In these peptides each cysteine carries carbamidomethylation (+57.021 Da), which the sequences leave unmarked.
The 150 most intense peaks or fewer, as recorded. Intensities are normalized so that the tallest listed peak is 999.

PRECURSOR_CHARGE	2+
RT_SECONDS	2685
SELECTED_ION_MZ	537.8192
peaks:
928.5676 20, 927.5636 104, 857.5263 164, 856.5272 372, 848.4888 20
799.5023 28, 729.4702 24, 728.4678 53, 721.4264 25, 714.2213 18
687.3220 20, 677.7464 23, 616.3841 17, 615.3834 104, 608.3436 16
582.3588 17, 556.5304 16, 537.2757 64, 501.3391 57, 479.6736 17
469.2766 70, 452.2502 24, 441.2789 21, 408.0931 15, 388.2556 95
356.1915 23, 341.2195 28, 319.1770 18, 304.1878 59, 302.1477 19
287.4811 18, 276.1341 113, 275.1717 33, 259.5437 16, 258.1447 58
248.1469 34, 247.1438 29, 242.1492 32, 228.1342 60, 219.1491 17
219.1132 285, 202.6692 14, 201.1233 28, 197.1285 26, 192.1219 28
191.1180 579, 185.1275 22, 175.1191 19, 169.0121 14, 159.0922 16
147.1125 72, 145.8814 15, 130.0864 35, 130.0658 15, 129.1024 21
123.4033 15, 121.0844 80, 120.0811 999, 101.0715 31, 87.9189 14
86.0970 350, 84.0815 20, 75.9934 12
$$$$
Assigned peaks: y1+ at 147.1125; y2+ at 275.1717; y3+ at 388.2556; y4+ at 501.3391; y5+ at 615.3834; y6+ at 728.4678; y7+ at 799.5023; y8+ at 856.5272; y9+ at 927.5636; b2+ at 219.1132; b3+ at 276.1341; y1-H2O+ at 129.1024; y1-NH3+ at 130.0864; y2-NH3+ at 258.1447; a2+ at 191.1180; internal-AL at 185.1275; internal-LN at 228.1342; internal-LQ at 242.1492; internal-LNI at 341.2195; internal-GALN at 356.1915; internal-NILQ at 469.2766; K-NH3 immonium at 84.0815; L/I immonium at 86.0970; Q immonium at 101.0715; F immonium at 120.0811; F immonium 13C at 121.0844; a2+ 13C at 192.1219; y5+ 13C at 616.3841; y6+ 13C at 729.4702; y8+ 13C at 857.5263; y9+ 13C at 928.5676
Possible sequences:
1. FAGALNILQK	very high
Elemental formula: C50H83N13O13 | Mass error: +0.5 ppm | Explained intensity: 85% | Bonds covered: 9 of 9 | Residues the ladder does not order: none

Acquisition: Sample origin: Synechocystis sp. PCC 6803 substr. GT-I. Conditions of this sample: strain: PCC 6803 substrain GT-I; material: cells; medium: BG-11; setting: turbidostat photobioreactor, artificial day-night light regime, 7% CO2. The protease here was trypsin. The peptide ions were fragmented by HCD; the mass spectrometer was Q Exactive HF.